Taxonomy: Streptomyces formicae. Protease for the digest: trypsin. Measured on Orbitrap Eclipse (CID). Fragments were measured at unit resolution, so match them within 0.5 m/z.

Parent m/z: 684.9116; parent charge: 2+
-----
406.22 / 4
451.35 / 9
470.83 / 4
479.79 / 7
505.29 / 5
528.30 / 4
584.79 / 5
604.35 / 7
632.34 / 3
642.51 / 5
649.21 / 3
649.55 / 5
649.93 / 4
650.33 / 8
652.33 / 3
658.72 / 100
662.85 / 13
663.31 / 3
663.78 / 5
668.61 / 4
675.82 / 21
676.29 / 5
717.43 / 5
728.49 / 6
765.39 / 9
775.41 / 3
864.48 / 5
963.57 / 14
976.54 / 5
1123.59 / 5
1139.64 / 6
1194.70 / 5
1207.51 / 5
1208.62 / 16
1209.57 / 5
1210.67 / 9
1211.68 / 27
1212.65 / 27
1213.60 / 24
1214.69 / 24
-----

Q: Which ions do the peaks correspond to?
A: 652.33 -> y6, 765.39 -> y7, 864.48 -> y8, 963.57 -> y9, 406.22 -> b1, 505.29 -> b2, 604.35 -> b3, 717.43 -> b4, 976.54 -> b7, 1123.59 -> b8, 1194.70 -> b9, 675.82 -> precursor-H2O²⁺

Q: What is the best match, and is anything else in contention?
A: [TMTpro]-TVVLTTGFAR
Match confidence: secure, 99%

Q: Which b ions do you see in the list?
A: b1, b2, b3, b4, b7, b8 and b9.

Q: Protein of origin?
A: Phosphonatase-like hydrolase (J4032_31265, A0ABY3WRS1), residues 126 to 135; number of other genes with the same peptide: 1.

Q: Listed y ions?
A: y6, y7, y8 and y9.

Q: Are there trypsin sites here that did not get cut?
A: There are none.